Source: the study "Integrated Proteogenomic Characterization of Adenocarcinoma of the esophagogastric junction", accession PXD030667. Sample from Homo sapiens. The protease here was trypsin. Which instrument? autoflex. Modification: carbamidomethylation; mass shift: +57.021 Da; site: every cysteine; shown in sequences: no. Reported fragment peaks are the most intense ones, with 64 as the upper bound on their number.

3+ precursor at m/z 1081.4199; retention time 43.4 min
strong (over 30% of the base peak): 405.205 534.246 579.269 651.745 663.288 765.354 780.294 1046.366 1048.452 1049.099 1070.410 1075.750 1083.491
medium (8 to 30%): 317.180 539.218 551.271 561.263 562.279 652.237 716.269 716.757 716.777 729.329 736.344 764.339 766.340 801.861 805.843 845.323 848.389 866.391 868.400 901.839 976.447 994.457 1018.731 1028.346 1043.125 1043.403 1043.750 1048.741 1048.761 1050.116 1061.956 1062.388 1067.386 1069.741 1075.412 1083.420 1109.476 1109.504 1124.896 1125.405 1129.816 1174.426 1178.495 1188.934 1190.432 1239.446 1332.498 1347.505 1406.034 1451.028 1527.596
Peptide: STGVSFWTQDSDENEQEQQS[+79.9663]DTEEGSNK (near certain, 98%)
Calculated mass: 3241.2481 Da
Error: -3.1 ppm
Explained intensity: 63%
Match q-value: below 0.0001
Observed mass: 3241.238 Da
Peak assignments:
  405.205 y4
  534.246 y5
  561.263 b6-H2O
  579.269 b6
  651.745 y11++
  663.288 y6
  716.269 y12++
  716.777 y12++ M+1
  764.339 y7
  765.354 b7
  780.294 y13++
  848.389 b8-H2O
  866.391 b8
  901.839 y15++
  976.447 b9-H2O
  994.457 b9
  1018.731 y26+++
  1028.346 y9-H2O
  1046.366 y9
  1048.761 precursor-H3PO4+++
  1067.386 y18++
  1075.412 precursor-H2O+++
  1075.750 precursor-NH3+++
  1109.476 b10
  1124.896 y19++
  1125.405 y19++ M+1
  1174.426 y10
  1178.495 b11-H2O
  1188.934 y20++
  1239.446 y21++
  1332.498 y22++
  1406.034 y23++
  1527.596 y26++